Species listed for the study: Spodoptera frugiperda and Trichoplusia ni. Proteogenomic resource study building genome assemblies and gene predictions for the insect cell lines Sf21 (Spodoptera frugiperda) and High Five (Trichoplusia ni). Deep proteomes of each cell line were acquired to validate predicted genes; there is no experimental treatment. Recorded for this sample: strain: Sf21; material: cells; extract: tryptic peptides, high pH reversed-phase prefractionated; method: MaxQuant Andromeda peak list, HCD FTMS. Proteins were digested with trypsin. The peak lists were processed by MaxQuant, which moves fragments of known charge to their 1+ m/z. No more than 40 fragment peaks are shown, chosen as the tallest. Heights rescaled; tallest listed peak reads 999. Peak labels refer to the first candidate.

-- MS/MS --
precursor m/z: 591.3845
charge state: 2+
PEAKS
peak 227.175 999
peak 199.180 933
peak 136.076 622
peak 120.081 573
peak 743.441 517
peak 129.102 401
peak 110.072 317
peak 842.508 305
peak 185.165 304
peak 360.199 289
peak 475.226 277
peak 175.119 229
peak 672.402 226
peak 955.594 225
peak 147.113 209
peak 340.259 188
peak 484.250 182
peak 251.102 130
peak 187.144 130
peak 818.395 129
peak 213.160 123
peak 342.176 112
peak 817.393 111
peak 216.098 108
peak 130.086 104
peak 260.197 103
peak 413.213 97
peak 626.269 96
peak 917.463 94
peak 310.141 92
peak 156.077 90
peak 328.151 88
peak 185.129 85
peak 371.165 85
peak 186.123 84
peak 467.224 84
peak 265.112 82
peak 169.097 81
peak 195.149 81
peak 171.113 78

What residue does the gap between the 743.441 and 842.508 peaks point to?
The spacing comes out at 99.067. That corresponds to valine (V), residue mass 99.068.

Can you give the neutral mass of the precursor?
That works out to 1180.754 Da: (m/z − 1.00728) × 2.

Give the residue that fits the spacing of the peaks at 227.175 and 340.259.
Measured gap 113.084 versus residue mass 113.084: a match to leucine or isoleucine (L/I).

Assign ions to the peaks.
147.113: y1 +K, 260.197: y2 +I, 672.402: y6, 743.441: y7 +A, 842.508: y8 +V, 955.594: y9 +L, 227.175: b2 +LL, 340.259: b3 +L, 129.102: y1-H2O, 130.086: y1-NH3, 199.180: a2, 171.113: VA internal, 185.165: LV-CO internal, 213.160: LV internal, 342.176: NNL internal, 371.165: AANN internal, 413.213: ANNL internal

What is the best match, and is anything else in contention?
LLLVAANNLIK
Est. probability: 0.99

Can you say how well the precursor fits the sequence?
The deviation from the calculated m/z of 591.3844 is +0.1 ppm.